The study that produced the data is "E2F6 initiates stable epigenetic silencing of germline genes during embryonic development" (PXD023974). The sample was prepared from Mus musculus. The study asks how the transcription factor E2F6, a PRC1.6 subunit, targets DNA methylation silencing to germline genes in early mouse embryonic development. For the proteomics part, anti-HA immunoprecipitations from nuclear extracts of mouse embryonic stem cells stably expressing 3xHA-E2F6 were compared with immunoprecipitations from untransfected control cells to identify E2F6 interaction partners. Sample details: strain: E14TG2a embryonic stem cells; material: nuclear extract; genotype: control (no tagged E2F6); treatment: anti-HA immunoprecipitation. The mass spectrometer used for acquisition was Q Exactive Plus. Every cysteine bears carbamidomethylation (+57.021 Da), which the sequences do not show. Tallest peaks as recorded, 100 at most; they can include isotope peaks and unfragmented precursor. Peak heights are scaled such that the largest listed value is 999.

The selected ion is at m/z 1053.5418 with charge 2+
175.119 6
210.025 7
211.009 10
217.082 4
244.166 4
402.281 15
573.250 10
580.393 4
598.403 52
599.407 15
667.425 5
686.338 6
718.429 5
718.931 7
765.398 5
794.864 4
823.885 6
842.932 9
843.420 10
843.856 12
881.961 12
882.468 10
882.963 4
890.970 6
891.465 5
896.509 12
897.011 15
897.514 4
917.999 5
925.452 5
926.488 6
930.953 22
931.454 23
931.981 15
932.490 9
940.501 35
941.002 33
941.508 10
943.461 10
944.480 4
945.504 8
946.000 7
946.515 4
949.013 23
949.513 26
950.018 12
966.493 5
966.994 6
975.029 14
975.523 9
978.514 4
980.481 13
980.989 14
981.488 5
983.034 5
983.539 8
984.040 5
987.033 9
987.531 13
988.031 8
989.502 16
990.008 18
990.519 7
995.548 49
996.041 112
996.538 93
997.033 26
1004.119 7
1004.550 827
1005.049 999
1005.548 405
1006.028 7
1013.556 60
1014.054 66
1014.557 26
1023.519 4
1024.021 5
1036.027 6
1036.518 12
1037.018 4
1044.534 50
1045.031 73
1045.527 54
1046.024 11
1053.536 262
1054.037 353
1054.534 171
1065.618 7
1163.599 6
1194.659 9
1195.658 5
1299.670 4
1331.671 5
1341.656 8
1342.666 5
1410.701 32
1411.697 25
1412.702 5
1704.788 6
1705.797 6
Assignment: SELNEIKENQRS[Phospho]PVRVK, 99%
Mods: phosphorylation on S12
Monoisotopic mass: 2105.0630 Da
Precursor mass error: +2.9 ppm
Intensity explained: 81%
Bond coverage: 9 of 16
Source protein: Peptidyl-prolyl cis-trans isomerase G (Ppig, A2AR02)
Precursor neutral mass: 2105.069 Da
Assignments:
y(3) 402.28
y(5) 598.40
y(6) 765.40
y(9) 1163.60
y(15)++ 945.50
b(2) 217.08
b(5) 573.25
b(6) 686.34
b(8) 943.46
b(11) 1341.66
b(14) 1704.79
b(15)++ 930.95
b(16)++ 980.48
y(6)-H3PO4 667.43
y(9)-H3PO4 1065.62
y(10)-H3PO4 1194.66
y(12)-H3PO4++ 718.43
y(15)-H3PO4++ 896.51
b(8)-H2O 925.45
b(12)-H3PO4 1410.70
b(13)-NH3++ 794.86
b(15)-H3PO4++ 881.96
precursor-H3PO4++ 1004.55
precursor-H2O++ 1044.53
precursor-NH3++ 1045.03
precursor++ 1053.54
y(5) isotope 599.41
y(12)-H3PO4++ isotope 718.93
b(15)-H3PO4++ isotope 882.47
b(15)-H3PO4++ 2nd isotope 882.96
y(15)-H3PO4++ isotope 897.01
y(15)-H3PO4++ 2nd isotope 897.51
b(15)++ isotope 931.45
b(8) isotope 944.48
y(15)++ isotope 946.00
y(15)++ 2nd isotope 946.52
b(16)++ isotope 980.99
b(16)++ 2nd isotope 981.49
precursor-H3PO4++ isotope 1005.05
precursor-H3PO4++ 2nd isotope 1005.55
precursor-NH3++ isotope 1045.53
precursor-NH3++ 2nd isotope 1046.02
precursor++ isotope 1054.04
precursor++ 2nd isotope 1054.53
y(10)-H3PO4 isotope 1195.66
b(11) isotope 1342.67
b(12)-H3PO4 isotope 1411.70
b(12)-H3PO4 2nd isotope 1412.70
b(14) isotope 1705.80